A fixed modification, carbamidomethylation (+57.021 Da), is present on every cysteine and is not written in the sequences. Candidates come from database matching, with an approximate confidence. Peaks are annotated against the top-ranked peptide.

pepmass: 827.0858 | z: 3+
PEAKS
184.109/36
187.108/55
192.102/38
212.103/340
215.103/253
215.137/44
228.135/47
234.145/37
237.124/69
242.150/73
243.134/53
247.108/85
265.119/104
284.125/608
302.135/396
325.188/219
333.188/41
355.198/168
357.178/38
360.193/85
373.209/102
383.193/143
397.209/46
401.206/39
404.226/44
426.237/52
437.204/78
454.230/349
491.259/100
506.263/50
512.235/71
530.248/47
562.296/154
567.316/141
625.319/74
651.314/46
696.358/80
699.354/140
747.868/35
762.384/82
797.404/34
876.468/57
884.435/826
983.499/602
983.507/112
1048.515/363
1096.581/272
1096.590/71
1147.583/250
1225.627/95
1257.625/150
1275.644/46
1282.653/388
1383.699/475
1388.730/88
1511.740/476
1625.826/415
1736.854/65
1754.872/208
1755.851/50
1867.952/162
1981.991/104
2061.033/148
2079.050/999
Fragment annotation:
- y(3) +TGR, 333.188
- y(4) +A, 404.226
- y(5) +S, 491.259
- y(6) +A, 562.296
- y(7) +H, 699.354
- y(10) +GAG, 884.435
- y(11) +V, 983.499
- y(12) +I, 1096.590
- y(13) +E, 1225.627
- y(14) +G, 1282.653
- y(15) +T, 1383.699
- y(17) +IE, 1625.826
- y(18) +E, 1754.872
- y(19) +L, 1867.952
- y(20) +N, 1981.991
- y(21) +P, 2079.050
- b(2) +VD, 215.103
- b(3) +S, 302.135
- b(4) +V, 401.206
- y(5)-H2O++, 237.124
- y(16)-H2O++, 747.868
- y(18)-H2O, 1736.854
- y(21)-H2O, 2061.033
- b(3)-H2O, 284.125
- b(4)-H2O, 383.193
- a(2), 187.108
- a(4), 373.209
- internal PN-CO, 184.109
- internal PN, 212.103
- internal NL, 228.135
- internal LE, 243.134
- internal PNL, 325.188
- internal NLE, 357.178
- internal PNLE, 454.230
- internal PNLEI, 567.316
- internal PNLEIE, 696.358
Best hit: VDSVPNLEIETGEIVGAGHASATGR
Confidence: confident
Not ruled out: none close
Chemical formula: C104H171N31O39
Precursor error: +0.2 ppm
Bonds covered: 18 of 24
Protein match: FeS cluster assembly protein SufD (sufD, A0ABY3Z9H1)
Precursor neutral mass: 2478.236 Da
Order taken from the database: V1-D2, I9-E10, G16-G18, T23-R25

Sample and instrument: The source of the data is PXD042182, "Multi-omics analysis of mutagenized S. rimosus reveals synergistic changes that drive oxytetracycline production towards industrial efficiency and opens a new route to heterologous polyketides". The specimen is from Streptomyces rimosus subsp. rimosus. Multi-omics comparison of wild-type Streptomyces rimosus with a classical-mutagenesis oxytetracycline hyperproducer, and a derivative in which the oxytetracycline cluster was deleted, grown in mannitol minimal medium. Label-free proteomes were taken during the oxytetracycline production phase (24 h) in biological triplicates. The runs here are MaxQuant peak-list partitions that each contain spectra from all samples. Experimental condition: material: cells. Cleavage enzyme: trypsin. The instrument used was Q Exactive HF. Fragment m/z values are singly charged equivalents where a charge could be assigned, and as recorded otherwise.